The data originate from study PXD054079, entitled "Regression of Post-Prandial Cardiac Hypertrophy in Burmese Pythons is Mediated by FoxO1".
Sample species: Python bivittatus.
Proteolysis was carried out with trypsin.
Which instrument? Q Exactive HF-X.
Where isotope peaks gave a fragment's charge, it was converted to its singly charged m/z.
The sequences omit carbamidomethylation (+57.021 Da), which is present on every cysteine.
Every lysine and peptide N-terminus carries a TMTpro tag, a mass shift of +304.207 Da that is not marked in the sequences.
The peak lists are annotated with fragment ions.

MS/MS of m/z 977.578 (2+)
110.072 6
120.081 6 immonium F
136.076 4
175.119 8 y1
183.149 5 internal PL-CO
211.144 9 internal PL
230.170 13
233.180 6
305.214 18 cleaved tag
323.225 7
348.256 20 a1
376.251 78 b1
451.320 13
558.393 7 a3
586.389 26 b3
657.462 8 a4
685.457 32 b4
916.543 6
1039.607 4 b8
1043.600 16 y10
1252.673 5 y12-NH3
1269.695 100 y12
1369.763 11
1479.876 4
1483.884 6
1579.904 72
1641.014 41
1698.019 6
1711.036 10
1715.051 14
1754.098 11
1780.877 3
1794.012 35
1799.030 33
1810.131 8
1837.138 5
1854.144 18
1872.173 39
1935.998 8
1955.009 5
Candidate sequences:
1. APLVPEGAPVVNALFR: high
Modified residues: only the fixed ones; Formula: C85[13C]7H149N21[15N]2O23; Monoisotopic mass: 1953.1372 Da; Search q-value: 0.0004; Organism: Python bivittatus; Measured neutral mass: 1953.141 Da